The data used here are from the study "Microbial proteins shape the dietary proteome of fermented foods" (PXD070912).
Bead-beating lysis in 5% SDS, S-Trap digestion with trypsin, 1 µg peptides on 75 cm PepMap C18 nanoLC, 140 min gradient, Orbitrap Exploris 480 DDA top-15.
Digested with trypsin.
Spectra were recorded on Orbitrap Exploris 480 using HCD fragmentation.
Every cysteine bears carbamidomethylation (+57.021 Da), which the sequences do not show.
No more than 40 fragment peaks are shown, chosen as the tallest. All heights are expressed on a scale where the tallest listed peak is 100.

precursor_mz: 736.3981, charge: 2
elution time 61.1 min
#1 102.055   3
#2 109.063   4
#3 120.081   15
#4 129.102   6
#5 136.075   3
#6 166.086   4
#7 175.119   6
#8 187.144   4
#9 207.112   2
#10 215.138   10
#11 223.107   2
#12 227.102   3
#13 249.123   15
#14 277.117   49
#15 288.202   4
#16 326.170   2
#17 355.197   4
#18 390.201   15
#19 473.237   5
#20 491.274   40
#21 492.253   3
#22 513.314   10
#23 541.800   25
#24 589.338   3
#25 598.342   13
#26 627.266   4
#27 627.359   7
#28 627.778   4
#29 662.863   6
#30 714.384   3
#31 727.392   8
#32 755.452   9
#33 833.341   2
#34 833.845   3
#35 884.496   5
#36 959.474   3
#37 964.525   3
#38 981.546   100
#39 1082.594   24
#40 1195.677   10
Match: FEITPEKNPQLR
Conf.: 99%
Could also be: none close
Modifications: none | Formula: C66H106N18O20 | Mass error: -1.0 ppm | Explained intensity: 90% | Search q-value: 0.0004 | Precursor neutral mass: 1470.782 Da | Order taken from the database: P9-Q10
Annotation:
#1 102.055   3 <imm. E>
#2 109.063   4 <none>
#3 120.081   15 <imm. F>
#4 129.102   6 <none>
#5 136.075   3 <none>
#6 166.086   4 <none>
#7 175.119   6 <y1>
#8 187.144   4 <int. IT-CO>
#9 207.112   2 <none>
#10 215.138   10 <int. IT>
#11 223.107   2 <none>
#12 227.102   3 <int. PE>
#13 249.123   15 <a2>
#14 277.117   49 <b2>
#15 288.202   4 <y2>
#16 326.170   2 <none>
#17 355.197   4 <int. PEK>
#18 390.201   15 <b3>
#19 473.237   5 <b4-H2O>
#20 491.274   40 <y8^2>
#21 492.253   3 <none>
#22 513.314   10 <y4>
#23 541.800   25 <y9^2>
#24 589.338   3 <y10-H2O^2>
#25 598.342   13 <y10^2>
#26 627.266   4 <none>
#27 627.359   7 <y5>
#28 627.778   4 <none>
#29 662.863   6 <y11^2>
#30 714.384   3 <none>
#31 727.392   8 <precursor-H2O^2>
#32 755.452   9 <y6>
#33 833.341   2 <none>
#34 833.845   3 <none>
#35 884.496   5 <y7>
#36 959.474   3 <b8>
#37 964.525   3 <y8-NH3>
#38 981.546   100 <y8>
#39 1082.594   24 <y9>
#40 1195.677   10 <y10>